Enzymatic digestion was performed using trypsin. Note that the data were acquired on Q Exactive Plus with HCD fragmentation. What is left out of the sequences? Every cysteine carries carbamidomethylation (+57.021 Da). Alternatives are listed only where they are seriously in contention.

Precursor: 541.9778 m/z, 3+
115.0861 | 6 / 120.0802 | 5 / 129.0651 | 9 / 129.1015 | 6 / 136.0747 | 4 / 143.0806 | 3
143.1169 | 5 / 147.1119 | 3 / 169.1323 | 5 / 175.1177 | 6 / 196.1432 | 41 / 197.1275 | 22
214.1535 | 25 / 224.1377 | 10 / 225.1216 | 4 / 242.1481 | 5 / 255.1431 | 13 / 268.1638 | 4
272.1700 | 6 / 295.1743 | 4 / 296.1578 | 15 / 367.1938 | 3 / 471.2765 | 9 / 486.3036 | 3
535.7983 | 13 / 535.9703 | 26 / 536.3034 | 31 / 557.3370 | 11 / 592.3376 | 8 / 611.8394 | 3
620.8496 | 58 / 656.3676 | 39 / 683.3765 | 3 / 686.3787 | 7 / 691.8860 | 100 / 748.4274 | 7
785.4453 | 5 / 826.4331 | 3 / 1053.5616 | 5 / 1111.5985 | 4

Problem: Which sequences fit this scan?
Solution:
1. QIAAGIERVEATLPR - 0.99

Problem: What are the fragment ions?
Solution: internal-AA-CO = 115.0861, internal-AG = 129.0651, internal-AA = 143.0806, y1 = 175.1177, a2 = 214.1535, b2-H2O = 224.1377, b2-NH3 = 225.1216, b2 = 242.1481, y2-NH3 = 255.1431, y2 = 272.1700, b3-H2O = 295.1743, b3-NH3 = 296.1578, b4-NH3 = 367.1938, y8++ = 471.2765, y4 = 486.3036, y9++ = 535.7983, p-H2O+++ = 535.9703, p-NH3+++ = 536.3034, y5 = 557.3370, y10++ = 592.3376, y11-H2O++ = 611.8394, y11++ = 620.8496, y12++ = 656.3676, y6 = 686.3787, y13++ = 691.8860, y14++ = 748.4274, y7 = 785.4453, y9-NH3 = 1053.5616

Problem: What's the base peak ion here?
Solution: Peak m/z 691.8860 -> y13++: the last 13 residues (AAGIERVEATLPR), charge 2+.

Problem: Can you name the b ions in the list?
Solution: b2.